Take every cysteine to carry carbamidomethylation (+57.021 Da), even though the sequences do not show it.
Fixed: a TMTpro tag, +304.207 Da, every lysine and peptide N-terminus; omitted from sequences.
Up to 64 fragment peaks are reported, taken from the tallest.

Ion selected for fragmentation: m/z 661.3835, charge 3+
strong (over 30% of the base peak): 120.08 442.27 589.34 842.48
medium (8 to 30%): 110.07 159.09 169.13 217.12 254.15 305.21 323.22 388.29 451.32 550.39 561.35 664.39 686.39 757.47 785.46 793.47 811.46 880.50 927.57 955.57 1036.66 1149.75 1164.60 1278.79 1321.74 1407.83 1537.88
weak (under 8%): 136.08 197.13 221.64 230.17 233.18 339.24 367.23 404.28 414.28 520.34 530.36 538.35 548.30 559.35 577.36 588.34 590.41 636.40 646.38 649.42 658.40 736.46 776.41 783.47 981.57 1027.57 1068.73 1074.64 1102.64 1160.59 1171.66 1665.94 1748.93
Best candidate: HFPVGLFSGSKPT
P(correct): 99%
Modifications: only the fixed ones; Elemental formula: C81[13C]14H146N18[15N]4O23; Calculated mass: 1981.1282 Da; Share of listed intensity explained: 68%; Source protein: Phosphofurin acidic cluster sorting protein 1 (Pacs1, O88588); Residues: 949-961; Protein's organism: Rattus norvegicus; Neutral mass: 1981.129 Da; Order not fixed by the main ion series: P12-T13
Identified fragments: 110.07 imm. H, 120.08 imm. F, 169.13 int PV-CO, 197.13 int PV, 217.12 y2+, 221.64 b1++, 254.15 int PVG, 305.21 tag ion, 367.23 int PVGL, 414.28 a1+, 442.27 b1+, 520.34 int SK, 530.36 int KP, 559.35 int GSK-H2O, 561.35 a2+, 577.36 int GSK, 589.34 b2+, 649.42 y3+, 658.40 a3+, 664.39 int SGSK, 686.39 b3+, 736.46 y4+, 757.47 a4+, 785.46 b4+, 793.47 y5+, 842.48 b5+, 880.50 y6+, 927.57 a6+, 955.57 b6+, 1027.57 y7+, 1074.64 a7+, 1102.64 b7+, 1171.66 b8-H2O+

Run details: Taxonomy: Rattus norvegicus. Sample details: material: hippocampus; time: aged (70 weeks old at start); tmt mix: ethanol gavage and water gavage rats; fraction: 23. The digest was prepared with trypsin. The experiment used Q Exactive HF as its mass spectrometer.